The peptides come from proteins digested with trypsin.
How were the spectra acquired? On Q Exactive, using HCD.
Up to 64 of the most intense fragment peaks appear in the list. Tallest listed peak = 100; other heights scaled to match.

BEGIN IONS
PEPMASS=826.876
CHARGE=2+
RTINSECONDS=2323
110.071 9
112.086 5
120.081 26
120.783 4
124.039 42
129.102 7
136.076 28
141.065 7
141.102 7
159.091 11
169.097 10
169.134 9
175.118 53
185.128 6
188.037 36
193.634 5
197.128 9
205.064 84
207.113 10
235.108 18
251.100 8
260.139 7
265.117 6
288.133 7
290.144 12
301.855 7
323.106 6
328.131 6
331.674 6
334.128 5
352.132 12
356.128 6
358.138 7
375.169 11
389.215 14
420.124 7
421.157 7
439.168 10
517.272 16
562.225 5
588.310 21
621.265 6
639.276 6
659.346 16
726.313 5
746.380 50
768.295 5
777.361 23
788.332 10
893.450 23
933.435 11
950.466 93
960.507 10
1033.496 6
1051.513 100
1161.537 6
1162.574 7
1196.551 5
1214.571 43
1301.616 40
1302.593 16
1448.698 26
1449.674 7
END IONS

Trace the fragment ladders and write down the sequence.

Precursor m/z 826.876, charge 2+, neutral mass 1651.737 Da.

Take water plus a proton (19.018) as the start and read the y series from the C-terminus:
y1 175.118: +156.100 = R
y2 290.144: +115.026 = D
y3 389.215: +99.071 = V
y4 517.272: +128.057 = Q
y5 588.310: +71.038 = A
y6 659.346: +71.036 = A
y7 746.380: +87.034 = S
y8 893.450: +147.070 = F
y9 950.466: +57.016 = G
y10 1051.513: +101.047 = T
y11 1214.571: +163.058 = Y
y12 1301.616: +87.045 = S
y13 1448.698: +147.082 = F
Intact peptide (MH+) less the final y ion: 204.05 = possibly G + M(+15.99)

b ladder (N-terminus first), start = proton (1.007):
b2 205.064: +204.057 = possibly G + M(+15.99)
b3 352.132: +147.068 = F
b4 439.168: +87.036 = S

Sequence with mass gaps: [204.057]FSYTGFSAAQVDR.

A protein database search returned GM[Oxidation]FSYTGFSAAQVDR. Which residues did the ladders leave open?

GM[Oxidation] weighs 204.057, for the gap of 204.057.
The whole peptide comes to 1651.730 Da, against 1651.737 measured.

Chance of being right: 0.99
Fragment ions:
112.086: imm R-NH3
120.081: imm F
136.076: imm Y
141.065: b(2)-CH4SO
175.118: y(1)
205.064: b(2)
207.113: int. FS-CO
235.108: int. FS
265.117: int. YT
288.133: b(3)-CH4SO
290.144: y(2)
352.132: b(3)
375.169: b(4)-CH4SO
389.215: y(3)
421.157: b(4)-H2O
439.168: b(4)
517.272: y(4)
588.310: y(5)
639.276: b(6)-CH4SO
659.346: y(6)
746.380: y(7)
893.450: y(8)
933.435: y(9)-NH3
950.466: y(9)
1033.496: y(10)-H2O
1051.513: y(10)
1196.551: y(11)-H2O
1214.571: y(11)
1301.616: y(12)
1448.698: y(13)